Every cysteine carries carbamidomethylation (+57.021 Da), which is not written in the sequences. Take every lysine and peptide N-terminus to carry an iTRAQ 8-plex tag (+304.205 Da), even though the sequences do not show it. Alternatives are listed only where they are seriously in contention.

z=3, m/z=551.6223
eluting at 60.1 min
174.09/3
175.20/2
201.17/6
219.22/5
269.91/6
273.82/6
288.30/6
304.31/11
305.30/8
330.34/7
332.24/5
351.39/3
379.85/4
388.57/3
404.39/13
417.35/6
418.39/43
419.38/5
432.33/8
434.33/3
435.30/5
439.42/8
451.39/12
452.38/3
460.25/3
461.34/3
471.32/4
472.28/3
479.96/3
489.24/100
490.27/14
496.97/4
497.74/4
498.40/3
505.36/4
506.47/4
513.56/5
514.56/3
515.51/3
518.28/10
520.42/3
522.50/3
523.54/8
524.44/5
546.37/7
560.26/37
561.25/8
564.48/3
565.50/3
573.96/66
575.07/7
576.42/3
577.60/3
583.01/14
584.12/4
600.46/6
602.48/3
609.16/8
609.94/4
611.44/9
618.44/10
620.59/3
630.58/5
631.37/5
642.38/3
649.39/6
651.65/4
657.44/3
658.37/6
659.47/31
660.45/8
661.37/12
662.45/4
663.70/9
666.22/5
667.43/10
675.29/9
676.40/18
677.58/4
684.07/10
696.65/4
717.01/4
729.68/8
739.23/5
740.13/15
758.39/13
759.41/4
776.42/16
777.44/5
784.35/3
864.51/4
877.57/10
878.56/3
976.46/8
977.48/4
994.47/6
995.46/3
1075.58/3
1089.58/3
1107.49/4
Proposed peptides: {"LQIW[Dioxidation]DTAGQER": "80%"}
Interpreted peaks: y2 (304.31); b1 (418.39); b1 M+1 (419.38); y3 (432.33); b4 2+ (439.42); y4-H2O (471.32); y4 (489.24); y4 M+1 (490.27); y8 2+ (497.74); b2 (546.37); y5 (560.26); y5 M+1 (561.25); b7-H2O 2+ (573.96); b7 2+ (583.01); b8 2+ (611.44); y10 2+ (618.44); b3 (659.47); b3 M+1 (660.45); y6 (661.37); y6 M+1 (662.45); b9 2+ (675.29); b10 2+ (740.13); y7-H2O (758.39); y7 (776.42); y7 M+1 (777.44); b4 (877.57); b4 M+1 (878.56); y8-H2O (976.46); y8 (994.47); y8 M+1 (995.46); y9 (1107.49)

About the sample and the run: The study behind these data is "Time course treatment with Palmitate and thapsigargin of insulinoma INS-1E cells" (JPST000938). The sample material stems from Rattus rattus. Conditions of this sample: material: INS-1E insulinoma cells; strain: INS-1E. Proteolysis was carried out with trypsin. The peptide ions were fragmented by CID; the mass spectrometer was LTQ Orbitrap Velos. Expect fragment mass errors of up to 0.5 m/z.